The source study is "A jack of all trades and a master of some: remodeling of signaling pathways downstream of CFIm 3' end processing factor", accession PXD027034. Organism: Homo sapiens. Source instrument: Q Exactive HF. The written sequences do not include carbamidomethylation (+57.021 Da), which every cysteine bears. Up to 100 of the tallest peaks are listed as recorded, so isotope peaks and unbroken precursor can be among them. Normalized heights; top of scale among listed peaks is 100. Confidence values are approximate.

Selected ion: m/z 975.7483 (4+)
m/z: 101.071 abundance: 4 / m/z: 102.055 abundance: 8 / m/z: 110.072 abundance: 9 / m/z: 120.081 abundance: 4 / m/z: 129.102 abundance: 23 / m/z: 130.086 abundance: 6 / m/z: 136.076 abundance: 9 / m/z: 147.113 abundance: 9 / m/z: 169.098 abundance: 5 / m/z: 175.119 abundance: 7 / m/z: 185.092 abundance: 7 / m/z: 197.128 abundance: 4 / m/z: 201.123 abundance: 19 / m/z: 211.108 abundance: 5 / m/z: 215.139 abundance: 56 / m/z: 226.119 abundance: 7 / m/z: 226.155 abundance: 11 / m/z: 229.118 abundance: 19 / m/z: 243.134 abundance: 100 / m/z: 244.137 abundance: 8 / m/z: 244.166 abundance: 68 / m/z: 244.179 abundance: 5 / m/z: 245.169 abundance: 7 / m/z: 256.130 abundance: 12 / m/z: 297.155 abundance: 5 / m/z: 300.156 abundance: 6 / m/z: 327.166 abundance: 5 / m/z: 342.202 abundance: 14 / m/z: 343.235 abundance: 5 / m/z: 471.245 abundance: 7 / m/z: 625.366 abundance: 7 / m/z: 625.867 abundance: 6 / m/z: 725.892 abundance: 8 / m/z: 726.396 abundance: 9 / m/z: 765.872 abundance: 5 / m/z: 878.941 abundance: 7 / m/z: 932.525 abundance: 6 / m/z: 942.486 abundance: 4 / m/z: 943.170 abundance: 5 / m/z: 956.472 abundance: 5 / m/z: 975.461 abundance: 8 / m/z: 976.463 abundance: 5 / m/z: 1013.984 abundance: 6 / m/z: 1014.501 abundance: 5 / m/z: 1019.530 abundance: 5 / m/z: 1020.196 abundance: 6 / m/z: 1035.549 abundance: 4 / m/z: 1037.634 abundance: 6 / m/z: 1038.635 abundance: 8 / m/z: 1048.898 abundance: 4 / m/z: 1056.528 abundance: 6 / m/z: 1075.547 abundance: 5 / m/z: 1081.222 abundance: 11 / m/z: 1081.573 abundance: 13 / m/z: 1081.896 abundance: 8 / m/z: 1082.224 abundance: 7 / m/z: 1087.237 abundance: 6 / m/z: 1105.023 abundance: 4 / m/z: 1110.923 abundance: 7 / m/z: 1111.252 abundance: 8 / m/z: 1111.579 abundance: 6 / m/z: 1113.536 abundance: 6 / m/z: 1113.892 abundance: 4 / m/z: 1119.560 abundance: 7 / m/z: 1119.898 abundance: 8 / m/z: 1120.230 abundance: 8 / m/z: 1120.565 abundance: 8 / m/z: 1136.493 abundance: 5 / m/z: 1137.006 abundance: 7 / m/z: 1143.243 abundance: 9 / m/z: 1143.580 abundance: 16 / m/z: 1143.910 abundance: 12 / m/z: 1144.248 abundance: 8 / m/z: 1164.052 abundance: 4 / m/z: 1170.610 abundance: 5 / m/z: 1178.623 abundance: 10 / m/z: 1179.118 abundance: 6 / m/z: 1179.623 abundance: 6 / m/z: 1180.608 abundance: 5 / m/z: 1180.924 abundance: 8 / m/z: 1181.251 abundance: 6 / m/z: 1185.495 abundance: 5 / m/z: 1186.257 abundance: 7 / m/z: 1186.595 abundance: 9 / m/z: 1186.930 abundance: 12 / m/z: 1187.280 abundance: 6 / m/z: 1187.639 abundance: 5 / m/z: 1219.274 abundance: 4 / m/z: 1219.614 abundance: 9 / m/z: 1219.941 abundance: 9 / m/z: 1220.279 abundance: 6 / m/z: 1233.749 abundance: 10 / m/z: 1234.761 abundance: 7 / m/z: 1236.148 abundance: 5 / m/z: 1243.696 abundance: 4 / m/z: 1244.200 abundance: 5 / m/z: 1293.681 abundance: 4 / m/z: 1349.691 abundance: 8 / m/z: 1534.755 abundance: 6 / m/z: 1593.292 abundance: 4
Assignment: none found